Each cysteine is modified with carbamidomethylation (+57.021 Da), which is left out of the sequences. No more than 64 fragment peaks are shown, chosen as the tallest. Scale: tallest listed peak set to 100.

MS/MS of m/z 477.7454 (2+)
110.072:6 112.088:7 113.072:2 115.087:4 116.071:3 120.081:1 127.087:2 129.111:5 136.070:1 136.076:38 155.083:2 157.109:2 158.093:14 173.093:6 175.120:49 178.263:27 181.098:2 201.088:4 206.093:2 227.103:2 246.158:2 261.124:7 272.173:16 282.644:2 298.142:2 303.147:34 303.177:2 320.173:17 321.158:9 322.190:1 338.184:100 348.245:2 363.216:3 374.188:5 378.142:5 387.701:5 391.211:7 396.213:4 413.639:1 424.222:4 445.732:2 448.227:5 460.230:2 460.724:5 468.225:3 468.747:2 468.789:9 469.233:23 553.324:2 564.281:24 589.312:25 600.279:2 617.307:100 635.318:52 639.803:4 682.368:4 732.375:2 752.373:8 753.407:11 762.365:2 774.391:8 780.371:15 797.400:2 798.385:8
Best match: YRAPEYR (near certain)
Molecular formula: C43H63N13O12 | Calculated monoisotopic mass: 953.4719 Da | Explained intensity: 77% | Bonds covered: 5 of 6 | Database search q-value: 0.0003 | Organism: Rhizobium etli | Measured neutral mass: 953.476 Da | Order not shown by the fragments: P4-E5
Identified fragments: 617.307 (b5); 338.184 (y2); 635.318 (y5); 175.120 (y1); 136.076 (Imm-Y); 303.147 (b2-NH3); 589.312 (a5); 564.281 (y4); 469.233 (precursor-NH3++); 320.173 (b2); 780.371 (b6); 158.093 (y1-NH3); 321.158 (y2-NH3); 752.373 (a6); 774.391 (y6-NH3); 391.211 (b3); 112.088 (Imm-R-NH3); 387.701 (y6-NH3++); 374.188 (b3-NH3); 396.213 (y6++); 363.216 (a3); 157.109 (y1-H2O); 282.644 (y4++); 227.103 (PE internal); 762.365 (b6-H2O); 298.142 (APE internal); 600.279 (b5-NH3)

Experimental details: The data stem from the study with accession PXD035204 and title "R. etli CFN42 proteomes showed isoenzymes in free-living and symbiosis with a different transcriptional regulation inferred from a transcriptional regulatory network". The sample was taken from Rhizobium etli CFN 42. Conditions of this sample: strain: CFN42; material: bacteroids from root nodules; setting: symbiosis with Phaseolus vulgaris; time: 18 days post-inoculation. The digest was prepared with trypsin. MS2 spectra: HCD, acquired on LTQ.